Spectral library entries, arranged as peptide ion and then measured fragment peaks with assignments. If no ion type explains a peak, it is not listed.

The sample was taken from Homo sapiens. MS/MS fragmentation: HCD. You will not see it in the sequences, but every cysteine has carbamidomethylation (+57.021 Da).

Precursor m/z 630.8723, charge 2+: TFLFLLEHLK
110.07 Th, 0.176 <immonium H>
120.08 Th, 0.292 <immonium F>
129.10 Th, 0.045 <y1-18>
130.09 Th, 0.024 <y1-17>
147.11 Th, 0.053 <y1>
221.13 Th, 1.000 <a2>
223.16 Th, 0.050 <HL-28 internal>
233.17 Th, 0.149 <FL-28 internal>
249.10 Th, 0.027 <EH-18 internal>
249.12 Th, 0.380 <b2>
251.15 Th, 0.113 <HL internal>
260.20 Th, 0.038 <y2>
261.16 Th, 0.109 <FL internal>
267.11 Th, 0.084 <EH internal>
344.20 Th, 0.027 <b3-18>
362.18 Th, 0.026 <LEH-18 internal>
362.21 Th, 0.055 <b3>
374.24 Th, 0.058 <LFL internal>
380.19 Th, 0.117 <LEH internal>
397.26 Th, 0.170 <y3>
493.28 Th, 0.081 <LLEH internal>
508.29 Th, 0.027 <y4-18>
526.30 Th, 0.073 <y4>
639.38 Th, 0.074 <y5>
752.47 Th, 0.099 <y6>
899.54 Th, 0.095 <y7>
1012.62 Th, 0.037 <y8>
Confidence: secure, 99%

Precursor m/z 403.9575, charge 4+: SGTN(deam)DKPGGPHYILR
117.07 Th, 0.265 <a2>
136.08 Th, 0.186 <immonium Y>
145.06 Th, 0.243 <b2>
159.08 Th, 0.142 <GT internal>
175.12 Th, 0.200 <y1>
288.20 Th, 0.170 <y2>
401.29 Th, 0.188 <y3>
418.23 Th, 0.150 <y11^3+>
456.57 Th, 0.167 <y12^3+>
456.76 Th, 0.199 <y8^2+>
490.26 Th, 0.067 <y13^3+>
505.28 Th, 1.000 <y9^2+>
564.35 Th, 0.315 <y4>
626.84 Th, 0.114 <y11^2+>
684.36 Th, 0.165 <y12^2+>
701.41 Th, 0.118 <y5>
1009.55 Th, 0.167 <y9>
Confidence: secure, 99%